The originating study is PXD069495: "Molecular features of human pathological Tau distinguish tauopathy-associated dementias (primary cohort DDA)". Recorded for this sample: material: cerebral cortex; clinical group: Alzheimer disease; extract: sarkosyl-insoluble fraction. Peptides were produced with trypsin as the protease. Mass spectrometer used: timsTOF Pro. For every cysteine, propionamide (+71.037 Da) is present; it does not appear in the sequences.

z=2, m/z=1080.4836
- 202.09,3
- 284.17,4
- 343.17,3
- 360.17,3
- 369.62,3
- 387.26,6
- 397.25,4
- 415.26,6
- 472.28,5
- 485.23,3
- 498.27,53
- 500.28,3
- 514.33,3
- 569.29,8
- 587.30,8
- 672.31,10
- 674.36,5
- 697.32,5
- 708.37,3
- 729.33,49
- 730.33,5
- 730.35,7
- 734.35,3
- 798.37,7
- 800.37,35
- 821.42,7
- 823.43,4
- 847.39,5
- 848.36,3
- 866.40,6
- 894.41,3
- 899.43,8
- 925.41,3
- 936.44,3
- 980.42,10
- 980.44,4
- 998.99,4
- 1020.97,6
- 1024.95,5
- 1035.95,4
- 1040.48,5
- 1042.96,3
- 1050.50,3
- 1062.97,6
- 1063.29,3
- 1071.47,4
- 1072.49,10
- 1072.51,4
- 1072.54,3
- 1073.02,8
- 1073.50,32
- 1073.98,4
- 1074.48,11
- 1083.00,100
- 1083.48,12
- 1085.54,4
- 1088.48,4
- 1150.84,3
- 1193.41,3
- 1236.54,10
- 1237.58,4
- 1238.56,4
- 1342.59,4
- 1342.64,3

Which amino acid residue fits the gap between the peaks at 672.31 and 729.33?
The gap equals 57.02 and corresponds to glycine (G), which has a residue mass of 57.02.

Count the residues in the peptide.
It has 18 residues.

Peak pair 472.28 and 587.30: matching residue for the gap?
Difference 115.02, in line with aspartate (D) (residue mass 115.03).

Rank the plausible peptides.
ISTLGDCYYCVAGCPEPR 0.99

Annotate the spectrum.
a4 at 387.26 | b4-H2O at 397.25 | b4 at 415.26 | b5 at 472.28 | y4 at 498.27 | b6-H2O at 569.29 | b6 at 587.30 | y5 at 672.31 | y6 at 729.33 | y7 at 800.37 | y8 at 899.43 | y16^2 at 980.42 | p-H2O^2 at 1071.47 | y9 at 1073.50 | y10 at 1236.54 | b11-H2O at 1342.59

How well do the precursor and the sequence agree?
Computed m/z 1080.4816, giving +1.9 ppm error.

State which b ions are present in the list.
b4, b5 and b6.

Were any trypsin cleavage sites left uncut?
None were missed.